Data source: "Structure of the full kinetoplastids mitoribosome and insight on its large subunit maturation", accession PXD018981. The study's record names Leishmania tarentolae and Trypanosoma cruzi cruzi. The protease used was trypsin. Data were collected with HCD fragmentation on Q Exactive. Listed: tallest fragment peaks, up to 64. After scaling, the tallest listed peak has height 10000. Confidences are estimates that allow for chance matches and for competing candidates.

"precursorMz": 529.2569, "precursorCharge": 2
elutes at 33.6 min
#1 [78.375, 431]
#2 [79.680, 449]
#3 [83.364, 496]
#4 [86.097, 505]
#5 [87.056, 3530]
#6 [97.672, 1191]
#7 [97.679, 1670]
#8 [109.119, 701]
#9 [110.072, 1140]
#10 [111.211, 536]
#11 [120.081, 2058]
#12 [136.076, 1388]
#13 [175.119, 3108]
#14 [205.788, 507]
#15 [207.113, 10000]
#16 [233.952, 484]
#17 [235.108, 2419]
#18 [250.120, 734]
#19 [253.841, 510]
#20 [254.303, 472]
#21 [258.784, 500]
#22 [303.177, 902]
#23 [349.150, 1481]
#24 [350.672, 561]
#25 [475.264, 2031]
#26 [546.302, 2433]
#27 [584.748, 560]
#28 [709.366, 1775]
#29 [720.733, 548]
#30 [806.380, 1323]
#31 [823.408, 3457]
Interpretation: SFNYAGKDR (0.99)
Modified residues: none; Precursor mass error: +0.4 ppm; Cleavages seen: 5 of 8; Protein match: G domain-containing protein (LtaPh_3009700, A0A640KLT9); Measured neutral mass: 1056.499 Da; Stretches of unproven order: S1-F2, G6-D8
Matched peaks: imm. N (87.06) | imm. F (120.08) | imm. Y (136.08) | y1 (175.12) | a2 (207.11) | b2 (235.11) | b3 (349.15) | y4 (475.26) | y5 (546.30) | y6 (709.37) | y7-NH3 (806.38) | y7 (823.41)